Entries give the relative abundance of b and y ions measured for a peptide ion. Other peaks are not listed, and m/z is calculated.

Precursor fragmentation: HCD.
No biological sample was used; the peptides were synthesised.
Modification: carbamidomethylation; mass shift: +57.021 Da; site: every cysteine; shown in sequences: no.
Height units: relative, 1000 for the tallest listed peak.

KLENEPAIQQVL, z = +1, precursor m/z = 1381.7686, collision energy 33
132.102;20 [y1] 231.170;20 [y2] 242.186;40 [b2] 359.229;30 [y3] 371.229;110 [b3] 485.272;80 [b4]
487.287;90 [y4] 600.372;40 [y5] 614.314;670 [b5] 711.367;120 [b6] 768.461;840 [y7] 782.404;610 [b7]
895.488;1000 [b8] 897.504;40 [y8] 1011.547;30 [y9] 1023.547;440 [b9] 1151.605;350 [b10] 1250.674;350 [b11]

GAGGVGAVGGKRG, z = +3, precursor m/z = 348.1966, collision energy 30
129.066;230 [b2] 186.087;30 [b3] 232.140;20 [y2] 237.643;60 [y5++] 243.109;50 [b4] 287.177;150 [y6++]
322.696;70 [y7++] 342.177;40 [b5] 351.206;410 [y8++] 360.235;30 [y3] 399.199;50 [b6] 400.741;90 [y9++]
417.257;130 [y4] 429.251;70 [y10++] 457.762;80 [y11++] 474.278;920 [y5] 573.347;490 [y6] 644.384;220 [y7]
701.405;1000 [y8] 800.474;20 [y9]

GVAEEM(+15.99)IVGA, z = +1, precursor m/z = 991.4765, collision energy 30
157.097;90 [b2] 228.134;170 [b3] 246.145;100 [y3] 357.177;300 [b4] 486.219;430 [b5] 506.264;140 [y5]
633.255;940 [b6] 746.339;1000 [b7] 845.407;320 [b8] 902.429;90 [b9]

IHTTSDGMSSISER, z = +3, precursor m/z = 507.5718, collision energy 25
175.119;40 [y1] 251.150;120 [b2] 252.642;80 [y4++] 296.158;80 [y5++] 304.162;30 [y2] 339.674;160 [y6++]
356.667;20 [b7++] 391.194;830 [y3] 422.187;30 [b8++] 465.703;140 [b9++] 491.219;90 [y9++] 504.278;550 [y4]
540.278;70 [b5] 591.310;650 [y5] 655.305;60 [b6] 678.342;1000 [y6] 712.326;860 [b7] 843.367;400 [b8]
930.399;30 [b9] 981.431;30 [y9] 1017.431;80 [b10]

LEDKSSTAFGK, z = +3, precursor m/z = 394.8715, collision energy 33
147.113;710 [y1] 204.134;1000 [y2] 243.134;170 [b2] 262.147;260 [y5++] 351.203;550 [y3] 413.227;260 [y8++]
422.240;340 [y4] 470.740;180 [y9++] 523.287;210 [y5] 535.262;50 [y10++] 610.320;280 [y6] 660.320;40 [b6]
697.352;890 [y7] 825.446;120 [y8]

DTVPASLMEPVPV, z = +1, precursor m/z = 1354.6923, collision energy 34
215.139;1000 [y2] 217.082;30 [b2] 314.207;30 [y3] 316.150;60 [b3] 411.260;110 [y4] 413.203;60 [b4]
484.240;110 [b5] 540.303;40 [y5] 571.272;50 [b6] 684.356;120 [b7] 815.397;80 [b8] 944.439;60 [b9]
1039.549;40 [y10] 1041.492;20 [b10] 1140.561;20 [b11]

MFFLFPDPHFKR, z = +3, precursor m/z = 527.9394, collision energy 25
175.119;30 [y1] 279.116;360 [b2] 294.174;40 [y4++] 342.701;680 [y5++] 400.214;30 [y6++] 426.185;210 [b3]
448.741;570 [y7++] 450.282;50 [y3] 522.275;730 [y8++] 539.269;70 [b4] 578.817;330 [y9++] 587.341;20 [y4]
652.351;1000 [y10++] 684.394;250 [y5] 686.337;40 [b5] 725.885;290 [y11++] 799.421;20 [y6] 896.474;280 [y7]
1043.542;40 [y8]

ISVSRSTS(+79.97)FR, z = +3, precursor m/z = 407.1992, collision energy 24
175.119;30 [y1] 201.123;60 [b2] 322.187;20 [y2] 460.703;90 [y7++] 510.237;340 [y8++] 553.753;1000 [y9++]

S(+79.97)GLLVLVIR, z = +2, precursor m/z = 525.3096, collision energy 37
175.119;170 [y1] 225.027;50 [b2] 288.203;70 [y2] 338.111;440 [b3] 387.271;110 [y3] 451.195;20 [b4]
500.355;460 [y4] 599.424;630 [y5] 712.508;1000 [y6] 825.592;20 [y7] 882.614;30 [y8]

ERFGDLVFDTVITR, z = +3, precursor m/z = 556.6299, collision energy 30
175.119;96 [y1] 244.663;27 [y4++] 276.167;110 [y2] 286.151;14 [b2] 359.680;55 [b6++] 389.251;562 [y3]
409.214;41 [b7++] 426.235;27 [y7++] 488.319;288 [y4] 589.367;534 [y5] 590.785;41 [b10++] 605.268;452 [b5]
704.394;685 [y6] 718.352;1000 [b6] 817.420;794 [b7] 851.462;658 [y7] 950.531;14 [y8] 964.489;55 [b8]
1079.516;55 [b9] 1180.563;14 [b10]

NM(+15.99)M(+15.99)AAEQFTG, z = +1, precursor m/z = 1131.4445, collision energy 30
262.086;750 [b2] 409.121;760 [b3] 480.158;1000 [b4] 551.195;630 [b5] 680.238;380 [b6] 808.296;160 [b7]
955.365;120 [b8]

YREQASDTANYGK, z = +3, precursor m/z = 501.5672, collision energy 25
147.113;40 [y1] 204.134;170 [y2] 276.642;30 [y5++] 289.140;300 [b4++] 320.172;80 [b2] 324.659;330 [b5++]
327.166;220 [y6++] 367.198;200 [y3] 368.175;340 [b6++] 384.680;50 [y7++] 425.688;190 [b7++] 428.196;100 [y8++]
449.214;90 [b3] 476.212;290 [b8++] 481.241;570 [y4] 511.731;10 [b9++] 552.278;890 [y5] 568.752;10 [b10++]
577.273;640 [b4] 648.310;880 [b5] 650.284;40 [b11++] 653.325;940 [y6] 670.315;50 [y12++] 678.794;10 [b12++]
735.342;310 [b6] 768.352;1000 [y7] 850.369;360 [b7] 855.384;660 [y8] 926.421;100 [y9] 951.417;60 [b8]
1022.454;30 [b9]

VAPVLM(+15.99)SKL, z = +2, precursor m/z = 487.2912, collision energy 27
132.102;20 [y1] 171.113;90 [b2] 402.238;1000 [y7++] 437.757;50 [y8++] 494.264;20 [y4] 607.348;110 [y5]
706.417;50 [y6] 803.470;230 [y7] 874.507;20 [y8]